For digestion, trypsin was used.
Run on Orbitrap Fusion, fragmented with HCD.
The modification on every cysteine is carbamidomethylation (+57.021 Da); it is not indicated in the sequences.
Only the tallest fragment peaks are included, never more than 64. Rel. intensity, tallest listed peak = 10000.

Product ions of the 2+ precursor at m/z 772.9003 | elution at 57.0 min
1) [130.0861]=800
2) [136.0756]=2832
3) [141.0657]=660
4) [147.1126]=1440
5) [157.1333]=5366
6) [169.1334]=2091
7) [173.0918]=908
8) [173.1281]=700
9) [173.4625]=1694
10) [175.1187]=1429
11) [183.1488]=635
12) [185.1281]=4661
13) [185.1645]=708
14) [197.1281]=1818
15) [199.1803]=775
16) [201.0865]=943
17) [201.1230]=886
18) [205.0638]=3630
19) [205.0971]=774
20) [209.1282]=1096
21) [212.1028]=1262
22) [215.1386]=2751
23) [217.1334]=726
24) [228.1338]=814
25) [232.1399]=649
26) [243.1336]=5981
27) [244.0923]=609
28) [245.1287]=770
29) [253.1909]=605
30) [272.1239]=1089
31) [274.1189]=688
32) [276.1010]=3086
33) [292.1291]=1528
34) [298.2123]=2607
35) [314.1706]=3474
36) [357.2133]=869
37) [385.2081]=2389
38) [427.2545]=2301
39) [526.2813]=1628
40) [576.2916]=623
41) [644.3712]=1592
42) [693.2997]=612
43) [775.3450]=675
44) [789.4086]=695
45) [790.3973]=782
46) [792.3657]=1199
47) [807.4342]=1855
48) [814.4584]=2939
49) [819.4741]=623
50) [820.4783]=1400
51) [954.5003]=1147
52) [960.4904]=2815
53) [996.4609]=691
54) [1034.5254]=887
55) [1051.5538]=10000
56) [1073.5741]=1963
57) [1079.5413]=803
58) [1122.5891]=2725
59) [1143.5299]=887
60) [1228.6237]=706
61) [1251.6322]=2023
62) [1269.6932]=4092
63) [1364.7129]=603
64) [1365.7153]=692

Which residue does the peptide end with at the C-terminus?
Arginine (R).

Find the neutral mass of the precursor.
Subtract 1.00728 from the m/z and multiply the result by 2: 1543.786 Da.

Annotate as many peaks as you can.
175.1187 [y(1) +R] | 576.2916 [y(5)] | 960.4904 [y(9)] | 1073.5741 [y(10) +I] | 1269.6932 [y(12) +PV] | 205.0638 [b(2) +M(+15.99)G] | 276.1010 [b(3) +A] | 141.0657 [b(2)-CH4SO] | 212.1028 [b(3)-CH4SO]

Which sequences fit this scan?
#1 M(+15.99)GAPVIGLVDCAGIR, 99%

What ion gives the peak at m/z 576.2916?
m/z 576.2916 corresponds to y(5), i.e. the last 5 residues (CAGIR), charge 1+.

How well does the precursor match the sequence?
m/z calculated: 772.8998. Resulting error: +0.6 ppm.

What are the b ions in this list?
b2 and b3.

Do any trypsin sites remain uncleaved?
No.